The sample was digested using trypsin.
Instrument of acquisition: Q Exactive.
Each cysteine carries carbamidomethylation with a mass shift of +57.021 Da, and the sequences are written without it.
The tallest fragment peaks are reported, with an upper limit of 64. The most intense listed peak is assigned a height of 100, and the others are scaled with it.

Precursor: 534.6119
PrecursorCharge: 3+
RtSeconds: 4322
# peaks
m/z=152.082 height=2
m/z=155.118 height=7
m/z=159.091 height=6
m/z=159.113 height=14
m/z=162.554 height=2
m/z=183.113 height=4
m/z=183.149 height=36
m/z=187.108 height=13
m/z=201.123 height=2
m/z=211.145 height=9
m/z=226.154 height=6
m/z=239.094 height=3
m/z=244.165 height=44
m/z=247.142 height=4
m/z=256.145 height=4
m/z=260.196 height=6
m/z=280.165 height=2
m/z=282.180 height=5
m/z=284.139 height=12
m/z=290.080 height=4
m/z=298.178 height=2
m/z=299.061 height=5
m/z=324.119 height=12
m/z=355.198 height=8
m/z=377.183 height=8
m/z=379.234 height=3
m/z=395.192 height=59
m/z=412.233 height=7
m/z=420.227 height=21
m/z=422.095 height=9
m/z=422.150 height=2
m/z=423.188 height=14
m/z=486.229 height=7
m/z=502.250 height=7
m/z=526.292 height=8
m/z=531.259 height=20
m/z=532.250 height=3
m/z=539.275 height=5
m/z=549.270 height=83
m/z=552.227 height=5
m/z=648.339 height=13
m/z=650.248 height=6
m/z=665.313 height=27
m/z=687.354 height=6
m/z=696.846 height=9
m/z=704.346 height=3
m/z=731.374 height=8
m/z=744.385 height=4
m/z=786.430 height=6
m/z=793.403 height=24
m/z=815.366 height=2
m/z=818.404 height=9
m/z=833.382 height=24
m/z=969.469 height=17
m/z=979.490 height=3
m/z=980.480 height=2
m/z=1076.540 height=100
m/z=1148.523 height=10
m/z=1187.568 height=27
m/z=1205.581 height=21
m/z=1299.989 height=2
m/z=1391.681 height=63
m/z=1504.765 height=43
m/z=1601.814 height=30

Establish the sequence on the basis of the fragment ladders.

The precursor's neutral mass is 1600.814 Da, given m/z 534.6119 and charge 3+.

y series, read from the C-terminus, beginning at water plus a proton (19.018):
y2 244.165: +225.147 = a gap that could be K + P
y4 502.250: +258.085 = a mass that would fit E + E
y5 665.313: +163.063 = Y
y6 793.403: +128.090 = K
y7 979.490: +186.087 = W
y8 1076.540: +97.050 = P
y9 1205.581: +129.041 = E
y11 1391.681: +186.100 = a gap that could be S + V
y12 1504.765: +113.084 = L/I
What remains between the final y ion and the whole peptide (MH+)? 97.06 = P

With a proton (1.007) as the starting point, the b ladder from the N-terminus reads:
b2 211.145: +210.138 = a gap that could be L/I + P
b3 298.178: +87.033 = S
b5 526.292: +228.114 = a gap that could be D + L/I, or E + V

Between the cleavages of b 298.178 and y 1205.581, by the precursor mass: 99.07 = V

That gives PLSVEPWKY{258.085}{225.147}; these steps do not settle the rest. L is written for L/I.

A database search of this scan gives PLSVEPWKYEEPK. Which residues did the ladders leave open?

EE accounts for the 258.085 gap (calc. 258.085).
PK accounts for the 225.147 gap (calc. 225.148).
Total: 1600.814 Da calculated, 1600.814 Da from the precursor.

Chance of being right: 0.99
Assigned peaks: y2 244.165; y3++ 187.108; y4 502.250; y5 665.313; y6 793.403; y7 979.490; y8 1076.540; y9 1205.581; y11 1391.681; y12 1504.765; b2 211.145; b3 298.178; b5 526.292; y2-H2O 226.154; y3-H2O 355.198; y9-H2O 1187.568; b3-H2O 280.165; b4-H2O 379.234; a2 183.149; parent 1601.814; internal LS-H2O 183.113; internal LS 201.123; internal PW-CO 256.145; internal PW 284.139; internal PWK 412.233; internal PWKYEE 833.382; W immonium 159.091